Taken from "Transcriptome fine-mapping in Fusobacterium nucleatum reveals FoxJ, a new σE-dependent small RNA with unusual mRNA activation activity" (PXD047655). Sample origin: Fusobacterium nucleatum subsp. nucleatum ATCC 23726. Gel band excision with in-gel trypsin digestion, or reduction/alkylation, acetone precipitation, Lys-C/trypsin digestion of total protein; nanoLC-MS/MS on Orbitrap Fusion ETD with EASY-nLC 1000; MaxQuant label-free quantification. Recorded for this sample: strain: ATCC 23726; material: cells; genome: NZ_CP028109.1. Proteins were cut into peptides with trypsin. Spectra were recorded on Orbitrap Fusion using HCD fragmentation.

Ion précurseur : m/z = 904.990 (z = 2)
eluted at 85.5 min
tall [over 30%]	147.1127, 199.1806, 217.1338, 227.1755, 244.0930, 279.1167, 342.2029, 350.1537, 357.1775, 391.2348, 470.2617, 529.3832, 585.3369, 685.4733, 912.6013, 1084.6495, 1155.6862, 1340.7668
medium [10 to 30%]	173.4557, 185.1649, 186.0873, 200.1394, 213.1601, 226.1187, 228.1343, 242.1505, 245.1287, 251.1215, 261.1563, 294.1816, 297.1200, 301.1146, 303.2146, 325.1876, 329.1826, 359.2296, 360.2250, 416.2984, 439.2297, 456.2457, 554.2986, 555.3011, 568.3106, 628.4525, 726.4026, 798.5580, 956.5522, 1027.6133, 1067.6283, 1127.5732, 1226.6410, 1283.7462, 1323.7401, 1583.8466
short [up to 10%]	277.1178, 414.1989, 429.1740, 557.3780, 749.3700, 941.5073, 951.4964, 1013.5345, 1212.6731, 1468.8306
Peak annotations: 147.1127 = y1, 199.1806 = a2, 227.1755 = b2, 242.1505 = int. AGI, 244.0930 = int. DAG, 261.1563 = y2, 325.1876 = int. NLP, 342.2029 = b3, 357.1775 = int. ENL, 360.2250 = y3, 439.2297 = int. PQVN, 470.2617 = b5, 568.3106 = y5-NH3, 585.3369 = y5, 941.5073 = y8, 1127.5732 = y10, 1226.6410 = y11
Match: LIDAGIVGEENLPQVNK (99%)
Elemental formula: C79H133N21O27
Monoisotopic mass: 1807.9680 Da
Share of listed intensity explained: 32%
Bond coverage: 10 of 16
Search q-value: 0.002
Protein: Divalent metal cation transporter (HMPREF0397_1181, D5RD96)
Taxon: Fusobacterium nucleatum
Order not shown by the fragments: A4-G5, G8-E9, E10-L12, P13-Q14